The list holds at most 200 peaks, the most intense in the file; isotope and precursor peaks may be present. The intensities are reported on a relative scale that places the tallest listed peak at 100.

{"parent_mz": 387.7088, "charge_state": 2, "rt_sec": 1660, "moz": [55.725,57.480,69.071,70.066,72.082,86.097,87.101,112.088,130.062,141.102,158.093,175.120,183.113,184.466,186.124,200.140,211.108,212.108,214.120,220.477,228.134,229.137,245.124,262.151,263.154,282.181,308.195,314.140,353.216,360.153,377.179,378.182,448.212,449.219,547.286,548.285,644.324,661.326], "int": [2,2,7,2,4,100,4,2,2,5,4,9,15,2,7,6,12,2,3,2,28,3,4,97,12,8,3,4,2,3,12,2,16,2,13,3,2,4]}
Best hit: INVADSR (near certain)
Modified residues: none
Matched intensity: 86%
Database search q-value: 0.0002
Protein: Small ribosomal subunit protein bS16 (rpsP, P66444)
Protein's organism: Streptococcus pneumoniae
Neutral mass: 773.403 Da
Order not shown by the fragments: none
Assignments: imm. V at 72.082 | imm. L/I at 86.097 | imm. L/I 13C at 87.101 | imm. R-NH3 at 112.088 | y_1-NH3 at 158.093 | y_1 at 175.120 | int NV-CO at 186.124 | a_2 at 200.140 | b_2-NH3 at 211.108 | int NV at 214.120 | b_2 at 228.134 | b_2 13C at 229.137 | y_2-NH3 at 245.124 | y_2 at 262.151 | y_2 13C at 263.154 | y_3-NH3 at 360.153 | y_3 at 377.179 | y_3 13C at 378.182 | y_4 at 448.212 | y_4 13C at 449.219 | y_5 at 547.286 | y_5 13C at 548.285 | y_6 at 661.326

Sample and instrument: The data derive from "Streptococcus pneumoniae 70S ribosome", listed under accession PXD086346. The sample was taken from Streptococcus pneumoniae TIGR4. The sample: strain: TIGR4; material: purified 70S ribosome; extract: in-gel trypsin digest, three gel slices. Digest: trypsin. Mass spectrometer: Q Exactive HF.